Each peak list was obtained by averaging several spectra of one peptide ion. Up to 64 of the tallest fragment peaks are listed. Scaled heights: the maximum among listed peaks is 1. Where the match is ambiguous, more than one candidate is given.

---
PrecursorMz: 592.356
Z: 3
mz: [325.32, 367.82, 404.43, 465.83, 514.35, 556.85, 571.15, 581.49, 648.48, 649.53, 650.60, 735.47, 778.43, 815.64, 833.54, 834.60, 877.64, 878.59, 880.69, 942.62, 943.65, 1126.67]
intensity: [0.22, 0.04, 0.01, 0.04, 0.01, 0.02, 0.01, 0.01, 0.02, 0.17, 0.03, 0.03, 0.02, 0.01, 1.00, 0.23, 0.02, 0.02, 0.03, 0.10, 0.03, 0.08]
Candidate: [iTRAQ8plex]-QTEAVPPVPTK[iTRAQ8plex], fairly confident, 90%
Modified residues: an iTRAQ 8-plex tag on the N-terminus and an iTRAQ 8-plex tag on K11 | Molecular formula: C66[13C]14H135N19[15N]2O23 | Share of listed intensity explained: 91% | Bond coverage: 5 of 10 | Protein: Probable elongation factor 1-gamma 2 (At1g57720, Q9FVT2) | Residues: 208-218 | Residues the ladder does not order: Q1-E3, P7-V8, P9-K11
Peak identities: 325.32 y3++; 367.82 b4++; 465.83 b6++; 556.85 y8++; 649.53 y3; 650.60 y3 isotope; 833.54 b5; 834.60 b5 isotope; 942.62 y6; 943.65 y6 isotope; 1126.67 b8

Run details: Origin (species): Arabidopsis thaliana. Fragmented by CID. Fragments were measured at unit resolution, so match them within 0.5 m/z.